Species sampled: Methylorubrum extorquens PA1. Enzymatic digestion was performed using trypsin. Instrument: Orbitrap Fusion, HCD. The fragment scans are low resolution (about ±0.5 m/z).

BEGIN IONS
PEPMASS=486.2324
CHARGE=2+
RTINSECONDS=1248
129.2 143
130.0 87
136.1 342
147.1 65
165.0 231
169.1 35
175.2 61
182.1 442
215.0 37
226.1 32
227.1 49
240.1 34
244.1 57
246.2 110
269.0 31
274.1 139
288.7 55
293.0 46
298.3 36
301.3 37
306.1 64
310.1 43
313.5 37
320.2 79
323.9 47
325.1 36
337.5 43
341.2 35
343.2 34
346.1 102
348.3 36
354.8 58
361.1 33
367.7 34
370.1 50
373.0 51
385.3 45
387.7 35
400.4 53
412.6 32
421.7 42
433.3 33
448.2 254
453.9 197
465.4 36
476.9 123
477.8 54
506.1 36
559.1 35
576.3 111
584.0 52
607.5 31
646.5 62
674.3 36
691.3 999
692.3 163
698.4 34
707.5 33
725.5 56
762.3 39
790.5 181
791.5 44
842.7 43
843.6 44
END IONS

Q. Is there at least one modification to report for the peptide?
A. No, none to report.

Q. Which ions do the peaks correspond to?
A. 182.1 [y1+ +Y] | 320.2 [b2+ +RY] | 448.2 [b3+ +Q] | 576.3 [b4+ +Q] | 691.3 [b5+ +D] | 346.1 [b5++] | 790.5 [b6+ +V] | 674.3 [b5-NH3+] | 129.2 [a1+] | 762.3 [a6+] | 136.1 [Imm-Y] | 692.3 [b5+ 13C] | 791.5 [b6+ 13C]

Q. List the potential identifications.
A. RYQQDVY
How sure: 98%

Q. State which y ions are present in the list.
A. y1.